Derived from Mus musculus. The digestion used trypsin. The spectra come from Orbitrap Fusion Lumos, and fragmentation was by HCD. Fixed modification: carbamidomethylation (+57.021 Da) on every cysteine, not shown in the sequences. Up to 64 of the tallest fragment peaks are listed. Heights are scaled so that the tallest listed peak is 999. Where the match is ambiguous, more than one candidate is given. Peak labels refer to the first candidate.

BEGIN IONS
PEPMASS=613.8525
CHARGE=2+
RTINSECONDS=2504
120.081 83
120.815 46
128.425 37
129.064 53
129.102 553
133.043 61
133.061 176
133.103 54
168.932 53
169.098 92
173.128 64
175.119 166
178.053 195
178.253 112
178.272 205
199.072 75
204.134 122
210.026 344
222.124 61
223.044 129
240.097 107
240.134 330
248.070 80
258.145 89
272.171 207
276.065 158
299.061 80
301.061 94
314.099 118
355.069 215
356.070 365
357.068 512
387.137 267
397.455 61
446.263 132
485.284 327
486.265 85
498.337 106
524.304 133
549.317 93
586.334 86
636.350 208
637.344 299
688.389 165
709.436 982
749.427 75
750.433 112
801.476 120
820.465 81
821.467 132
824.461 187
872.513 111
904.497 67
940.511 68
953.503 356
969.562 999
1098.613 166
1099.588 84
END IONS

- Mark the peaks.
  y2 +GK at 204.134; y4 +LE at 446.263; y6 +LE at 688.389; y7 +L at 801.476; y8 +A at 872.513; y9 +P at 969.562; y9(2+) at 485.284; y10 +E at 1098.613; b2 +KE at 258.145; y1-H2O at 129.102; b2-H2O at 240.134

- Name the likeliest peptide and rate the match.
  KEPALLELEGK
Confidence in the match: secure
Close rivals: none close
Probable second peptide in the scan: EQM[Oxidation]AISGGFIR, 2+, precursor 612.80. Ions: y1 at 175.119; y5 at 549.317; y6 at 636.350; y7 at 749.427; y8 at 820.465